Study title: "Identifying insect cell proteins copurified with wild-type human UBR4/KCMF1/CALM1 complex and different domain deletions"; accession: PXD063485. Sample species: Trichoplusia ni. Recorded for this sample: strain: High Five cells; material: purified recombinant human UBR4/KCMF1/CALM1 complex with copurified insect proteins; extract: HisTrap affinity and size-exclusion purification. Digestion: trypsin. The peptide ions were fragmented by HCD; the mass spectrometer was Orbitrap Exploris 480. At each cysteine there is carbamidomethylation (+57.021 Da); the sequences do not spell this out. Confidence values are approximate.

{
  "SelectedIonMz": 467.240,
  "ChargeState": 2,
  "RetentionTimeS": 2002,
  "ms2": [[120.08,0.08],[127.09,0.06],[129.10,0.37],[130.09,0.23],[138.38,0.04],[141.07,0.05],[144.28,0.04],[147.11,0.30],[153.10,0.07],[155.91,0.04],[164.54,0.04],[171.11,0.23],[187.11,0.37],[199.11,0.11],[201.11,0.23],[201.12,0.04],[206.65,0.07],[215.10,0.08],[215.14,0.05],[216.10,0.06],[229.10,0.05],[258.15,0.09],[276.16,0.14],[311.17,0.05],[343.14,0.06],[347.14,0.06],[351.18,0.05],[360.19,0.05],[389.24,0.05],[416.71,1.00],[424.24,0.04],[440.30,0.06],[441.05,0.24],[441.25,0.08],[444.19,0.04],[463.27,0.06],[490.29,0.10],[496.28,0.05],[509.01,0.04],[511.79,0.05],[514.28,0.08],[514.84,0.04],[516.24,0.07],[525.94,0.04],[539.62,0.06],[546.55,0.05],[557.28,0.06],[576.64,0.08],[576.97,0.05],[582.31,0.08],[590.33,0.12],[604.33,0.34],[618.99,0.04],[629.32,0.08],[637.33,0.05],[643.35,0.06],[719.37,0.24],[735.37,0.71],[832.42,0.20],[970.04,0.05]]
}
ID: TPMNTLEK
Confidence in the match: very strong
Other contenders: none in contention
Bond coverage: 7 of 7
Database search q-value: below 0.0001
Measured neutral mass: 932.465 Da
Labelled peaks: 129.10 y1-H2O; 130.09 y1-NH3; 147.11 y1; 171.11 a2; 199.11 b2; 201.11 internal PM-CO; 215.14 internal TL; 216.10 internal NT; 229.10 internal PM; 258.15 y2-H2O; 276.16 y2; 343.14 internal PMN; 347.14 internal MNT; 389.24 y3; 416.71 y7^2; 444.19 b4; 490.29 y4; 557.28 internal PMNTL; 604.33 y5; 735.37 y6; 832.42 y7